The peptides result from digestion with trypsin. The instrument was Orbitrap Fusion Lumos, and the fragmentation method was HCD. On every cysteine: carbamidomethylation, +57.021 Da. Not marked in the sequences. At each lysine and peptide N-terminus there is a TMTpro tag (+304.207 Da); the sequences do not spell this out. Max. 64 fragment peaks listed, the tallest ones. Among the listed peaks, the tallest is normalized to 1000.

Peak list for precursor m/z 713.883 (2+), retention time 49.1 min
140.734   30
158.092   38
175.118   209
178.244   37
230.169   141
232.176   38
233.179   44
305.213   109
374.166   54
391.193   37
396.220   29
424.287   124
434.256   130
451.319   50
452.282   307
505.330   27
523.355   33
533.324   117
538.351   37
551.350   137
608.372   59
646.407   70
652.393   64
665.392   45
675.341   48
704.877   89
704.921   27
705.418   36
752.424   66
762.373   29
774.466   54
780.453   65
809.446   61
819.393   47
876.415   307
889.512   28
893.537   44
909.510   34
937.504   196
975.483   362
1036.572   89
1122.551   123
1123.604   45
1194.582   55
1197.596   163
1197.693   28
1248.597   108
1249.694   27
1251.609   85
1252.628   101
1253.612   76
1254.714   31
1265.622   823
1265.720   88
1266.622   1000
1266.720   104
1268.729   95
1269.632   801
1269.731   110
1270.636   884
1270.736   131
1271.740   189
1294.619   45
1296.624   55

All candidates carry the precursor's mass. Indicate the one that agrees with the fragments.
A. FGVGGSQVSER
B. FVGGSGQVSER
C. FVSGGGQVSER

B. Matched b and y ion counts: 13 for A, 16 for B and 13 for C.

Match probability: 99%
Annotated peaks: y1 at 175.118 | y3 at 391.193 | y6 at 675.341 | y7 at 762.373 | y8 at 819.393 | y9 at 876.415 | y10 at 975.483 | b1 at 452.282 | b2 at 551.350 | b3 at 608.372 | b4 at 665.392 | b5 at 752.424 | b6 at 809.446 | b7 at 937.504 | b8 at 1036.572 | b9 at 1123.604 | y1-NH3 at 158.092 | y3-NH3 at 374.166 | a1 at 424.287 | a2 at 523.355 | a7 at 909.510 | p-H2O(2+) at 704.877 | whole tag at 305.213